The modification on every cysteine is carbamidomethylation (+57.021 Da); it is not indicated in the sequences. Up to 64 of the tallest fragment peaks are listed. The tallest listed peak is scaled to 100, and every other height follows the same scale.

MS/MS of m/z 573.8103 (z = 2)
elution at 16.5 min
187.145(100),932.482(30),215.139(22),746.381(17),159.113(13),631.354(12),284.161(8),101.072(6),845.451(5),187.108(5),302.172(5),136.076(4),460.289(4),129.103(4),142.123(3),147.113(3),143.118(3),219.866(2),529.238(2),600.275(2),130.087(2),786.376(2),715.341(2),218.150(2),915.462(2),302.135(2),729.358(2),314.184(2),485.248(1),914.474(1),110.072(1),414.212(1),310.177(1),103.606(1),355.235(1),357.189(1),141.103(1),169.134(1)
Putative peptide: TISVDGNK(gg)AK 99%
Mods: a diglycine remnant of ubiquitin on K8; Molecular formula: C47H83N15O18; Mass error: +1.7 ppm; Explained intensity: 89%; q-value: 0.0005
Assignments: [(187.145, "a2"), (932.482, "y8"), (215.139, "b2"), (746.381, "y6"), (159.113, "int. SV-CO"), (631.354, "y5"), (284.161, "b3-H2O"), (845.451, "y7"), (187.108, "int. SV"), (302.172, "b3"), (460.289, "y3"), (129.103, "y1-H2O"), (147.113, "y1"), (529.238, "int. DGNK(gg)"), (130.087, "y1-NH3"), (218.150, "y2"), (915.462, "y8-NH3"), (302.135, "int. SVD"), (729.358, "y6-NH3"), (314.184, "int. K(gg)A"), (485.248, "int. GNK(gg)A"), (914.474, "y8-H2O"), (414.212, "int. GNK(gg)"), (357.189, "int. NK(gg)")]

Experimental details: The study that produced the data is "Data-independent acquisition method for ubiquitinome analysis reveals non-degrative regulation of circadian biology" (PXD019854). Derived from Homo sapiens. Sample conditions: strain: U2OS; material: cells; treatment: MG132 (proteasome inhibitor); dose: 10 µM; time: 4 h; medium: DMEM with 10% fetal bovine serum; extract: diGly (K-ε-GG) antibody enrichment; fraction: pool P2. Digestion of the proteins employed trypsin. The instrument in this experiment was Q Exactive; ions were fragmented by HCD.